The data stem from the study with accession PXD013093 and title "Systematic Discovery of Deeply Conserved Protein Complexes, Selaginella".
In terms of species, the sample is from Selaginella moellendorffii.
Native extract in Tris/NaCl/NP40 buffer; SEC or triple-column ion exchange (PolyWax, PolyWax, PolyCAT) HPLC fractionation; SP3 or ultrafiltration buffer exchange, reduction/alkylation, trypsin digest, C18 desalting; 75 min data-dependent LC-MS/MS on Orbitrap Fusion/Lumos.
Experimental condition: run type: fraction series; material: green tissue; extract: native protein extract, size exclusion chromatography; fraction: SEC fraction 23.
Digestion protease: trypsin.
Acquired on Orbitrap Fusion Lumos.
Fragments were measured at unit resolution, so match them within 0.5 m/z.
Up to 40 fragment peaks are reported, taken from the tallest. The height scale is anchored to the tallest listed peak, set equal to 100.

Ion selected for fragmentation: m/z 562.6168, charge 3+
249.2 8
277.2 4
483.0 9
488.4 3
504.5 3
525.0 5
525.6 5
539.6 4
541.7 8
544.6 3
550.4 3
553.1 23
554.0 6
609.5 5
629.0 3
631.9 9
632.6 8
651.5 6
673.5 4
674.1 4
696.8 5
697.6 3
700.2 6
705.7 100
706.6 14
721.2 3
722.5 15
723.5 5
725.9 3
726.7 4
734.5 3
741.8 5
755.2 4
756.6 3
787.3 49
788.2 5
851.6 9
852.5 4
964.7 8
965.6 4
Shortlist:
1. LYM(+15.99)NAILEAYHGFK - firm, 99%
Mods: oxidation on M3; Formula: C79H116N18O21S; Calculated monoisotopic mass: 1684.8283 Da; Matched intensity: 59%; Cleavages seen: 7 of 13; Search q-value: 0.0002; Measured neutral mass: 1684.829 Da; Order not fixed by the main ion series: N4-A5, E8-A9, H11-K14
Fragment matches:
483.0 y8++ or b8++
488.4 y4
539.6 y9++
609.5 b5
631.9 y11++
651.5 y5
705.7 y12++
722.5 y6 or b6
787.3 y13++
851.6 y7
852.5 y7 isotope
964.7 y8 or b8